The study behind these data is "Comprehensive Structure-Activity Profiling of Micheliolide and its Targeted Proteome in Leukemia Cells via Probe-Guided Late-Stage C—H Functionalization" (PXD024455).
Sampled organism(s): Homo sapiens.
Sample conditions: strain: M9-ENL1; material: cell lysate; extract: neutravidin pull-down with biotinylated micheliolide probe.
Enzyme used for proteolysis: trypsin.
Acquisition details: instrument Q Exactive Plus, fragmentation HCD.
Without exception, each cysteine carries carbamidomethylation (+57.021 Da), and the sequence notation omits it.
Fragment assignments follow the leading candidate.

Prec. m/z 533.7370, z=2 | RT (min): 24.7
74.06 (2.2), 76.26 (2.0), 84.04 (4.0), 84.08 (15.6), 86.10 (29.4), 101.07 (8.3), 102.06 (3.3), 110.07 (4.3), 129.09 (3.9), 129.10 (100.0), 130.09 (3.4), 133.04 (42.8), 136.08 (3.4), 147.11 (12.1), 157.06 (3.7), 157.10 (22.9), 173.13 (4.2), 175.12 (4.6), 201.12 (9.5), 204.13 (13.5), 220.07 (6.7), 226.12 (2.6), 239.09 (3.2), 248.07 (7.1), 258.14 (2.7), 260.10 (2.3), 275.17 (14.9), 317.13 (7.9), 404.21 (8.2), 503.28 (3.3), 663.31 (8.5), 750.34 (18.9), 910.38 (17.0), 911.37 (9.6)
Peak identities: 147.11 (y(1)), 204.13 (y(2)), 275.17 (y(3)), 404.21 (y(4)), 503.28 (y(5)), 663.31 (y(6)), 750.34 (y(7)), 910.38 (y(8)), 157.10 (b(2)), 317.13 (b(3)), 130.09 (y(1)-NH3), 258.14 (y(3)-NH3), 129.10 (a(2)), 220.07 (int(CS-CO)), 248.07 (int(CS)), 260.10 (int(VC)), 84.04 (Imm-E-H2O), 84.08 (Imm-K-NH3), 102.06 (Imm-E), 133.04 (Imm-C(cam))
Call: GVCSCVEAGK
Est. probability: 0.99
Mods: only the fixed ones | Theoretical neutral mass: 1065.4583 Da | Cleavages seen: 8 of 9 | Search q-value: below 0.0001